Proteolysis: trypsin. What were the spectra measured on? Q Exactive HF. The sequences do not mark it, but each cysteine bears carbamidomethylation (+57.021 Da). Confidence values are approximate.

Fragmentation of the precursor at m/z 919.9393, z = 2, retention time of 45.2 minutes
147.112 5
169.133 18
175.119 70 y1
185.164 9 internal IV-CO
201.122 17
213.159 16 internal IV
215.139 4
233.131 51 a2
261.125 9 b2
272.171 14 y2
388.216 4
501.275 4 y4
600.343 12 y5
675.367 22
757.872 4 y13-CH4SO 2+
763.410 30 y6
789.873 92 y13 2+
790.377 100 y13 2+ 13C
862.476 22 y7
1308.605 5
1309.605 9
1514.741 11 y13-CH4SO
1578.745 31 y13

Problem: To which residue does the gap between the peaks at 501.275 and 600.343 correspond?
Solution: That is a gap of 99.068, so it matches valine (V) (residue mass 99.068).

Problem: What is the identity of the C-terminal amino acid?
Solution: R, arginine.

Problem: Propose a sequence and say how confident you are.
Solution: M[+15.9949]IPDDM[+15.9949]EIVYVQTPR
P(correct): 0.99
Lower-ranked matches: none

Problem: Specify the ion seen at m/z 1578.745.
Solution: The ion observed at m/z 1578.745 is y13. It represents the last 13 residues (PDDMEIVYVQTPR), charge 1+.

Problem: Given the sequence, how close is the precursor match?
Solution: The error is +2.7 ppm relative to the theoretical m/z of 919.9368.

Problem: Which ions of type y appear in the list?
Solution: y1, y2, y4, y5, y6, y7 and y13.